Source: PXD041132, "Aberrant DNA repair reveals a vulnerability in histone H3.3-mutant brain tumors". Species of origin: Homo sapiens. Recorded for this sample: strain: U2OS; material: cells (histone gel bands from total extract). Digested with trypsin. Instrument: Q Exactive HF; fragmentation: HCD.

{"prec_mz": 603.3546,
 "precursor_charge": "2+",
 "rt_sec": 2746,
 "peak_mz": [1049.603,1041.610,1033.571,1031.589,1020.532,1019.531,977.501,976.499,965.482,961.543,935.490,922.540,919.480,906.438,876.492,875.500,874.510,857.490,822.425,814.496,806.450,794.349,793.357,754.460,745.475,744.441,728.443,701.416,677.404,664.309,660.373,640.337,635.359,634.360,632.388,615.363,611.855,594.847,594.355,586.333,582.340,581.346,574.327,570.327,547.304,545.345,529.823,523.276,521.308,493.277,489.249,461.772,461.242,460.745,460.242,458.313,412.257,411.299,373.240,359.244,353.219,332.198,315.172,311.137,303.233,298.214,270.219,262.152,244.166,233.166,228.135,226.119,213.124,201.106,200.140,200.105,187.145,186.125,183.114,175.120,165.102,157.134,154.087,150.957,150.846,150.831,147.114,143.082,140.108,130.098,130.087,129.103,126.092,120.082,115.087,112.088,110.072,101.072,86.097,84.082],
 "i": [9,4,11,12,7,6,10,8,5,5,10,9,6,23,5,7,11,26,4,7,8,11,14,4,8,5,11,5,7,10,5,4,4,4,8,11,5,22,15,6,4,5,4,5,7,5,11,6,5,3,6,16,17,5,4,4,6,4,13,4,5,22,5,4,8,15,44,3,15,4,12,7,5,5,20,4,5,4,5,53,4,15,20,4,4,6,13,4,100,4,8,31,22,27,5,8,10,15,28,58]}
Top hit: FK[Propionyl]ELSTLRR
Assignment confidence: probable, 90%
PTMs: propionylation on K2
Chemical formula: C54H92N16O15
Calculated monoisotopic mass: 1204.6928 Da
Bonds covered: 6 of 8
Organism: Homo sapiens
Residues whose order the peaks leave open: S5-L7
Peak labels: 86.097 = imm(L/I), 112.088 = imm(R-NH3), 120.082 = imm(F), 175.120 = y1, 315.172 = b2-NH3, 332.198 = b2, 373.240 = y6²⁺, 461.242 = b3, 521.308 = y8-NH3²⁺, 529.823 = y8²⁺, 574.327 = b4, 594.355 = precursor-H2O²⁺, 594.847 = precursor-NH3²⁺, 615.363 = y5-NH3, 632.388 = y5, 728.443 = y6-NH3, 745.475 = y6, 874.510 = y7, 875.500 = b7, 1031.589 = b8, 1041.610 = y8-NH3